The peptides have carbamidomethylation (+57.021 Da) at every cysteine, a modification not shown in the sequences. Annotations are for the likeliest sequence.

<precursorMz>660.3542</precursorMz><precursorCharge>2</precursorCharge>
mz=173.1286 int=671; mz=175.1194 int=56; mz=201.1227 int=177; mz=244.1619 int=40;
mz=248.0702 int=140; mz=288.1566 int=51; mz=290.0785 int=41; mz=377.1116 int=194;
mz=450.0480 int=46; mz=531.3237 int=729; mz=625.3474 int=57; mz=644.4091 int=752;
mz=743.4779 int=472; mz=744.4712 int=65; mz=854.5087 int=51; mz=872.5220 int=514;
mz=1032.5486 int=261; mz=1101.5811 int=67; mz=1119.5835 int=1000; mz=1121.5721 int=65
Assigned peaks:
y1	175.1194
y5	531.3237
y6	644.4091
y7	743.4779
y8	872.5220
y9	1032.5486
y10	1119.5835
b2	201.1227
b3	288.1566
y8-H2O	854.5087
y10-H2O	1101.5811
a2	173.1286
internal SC	248.0702
internal CE	290.0785
internal SCE	377.1116
Putative peptide: SISCEVLGSVLR
Estimated confidence: 0.99
PTMs: only the fixed ones
Elemental formula: C55H98N16O19S
Theoretical neutral mass: 1318.6915 Da
Intensity explained: 95%
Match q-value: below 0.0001
Protein match: A-kinase anchor protein 11 (AKAP11, Q9UKA4)
Protein positions: 494-505
Measured neutral mass: 1318.694 Da
Stretches of unproven order: S1-I2, G8-L11

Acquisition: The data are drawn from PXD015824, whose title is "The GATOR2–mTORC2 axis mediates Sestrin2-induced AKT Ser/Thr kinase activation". Sample organism: Homo sapiens. Sample conditions: strain: HepG2; material: cell lysate; extract: anti-Flag pull-down; time: 24 h after adenovirus. Proteins were digested with trypsin. Data were collected with HCD fragmentation on Orbitrap Fusion.